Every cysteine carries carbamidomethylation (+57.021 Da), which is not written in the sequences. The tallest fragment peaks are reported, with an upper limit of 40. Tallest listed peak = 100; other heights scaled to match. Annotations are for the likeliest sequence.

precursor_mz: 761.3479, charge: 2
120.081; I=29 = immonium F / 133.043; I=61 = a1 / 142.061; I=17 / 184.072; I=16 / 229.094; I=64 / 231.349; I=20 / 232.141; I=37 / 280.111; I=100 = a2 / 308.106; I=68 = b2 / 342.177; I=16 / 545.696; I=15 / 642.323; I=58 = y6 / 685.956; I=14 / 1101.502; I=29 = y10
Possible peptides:
1. CFLGCELPPEGSR (highly likely)
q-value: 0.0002 | Taxon: Homo sapiens | Measured neutral mass: 1520.681 Da | Stretches of unproven order: C1-F2, G4-L7, P8-R13

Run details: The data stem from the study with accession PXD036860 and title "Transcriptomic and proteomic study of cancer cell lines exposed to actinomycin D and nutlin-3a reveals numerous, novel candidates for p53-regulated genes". Taxon: Homo sapiens. Conditions of this sample: strain: A549; time: 48 h; medium: DMEM + 10% FBS 24 h, then serum-free DMEM 24 h. Protease used: trypsin. The instrument in this experiment was Q Exactive; ions were fragmented by HCD.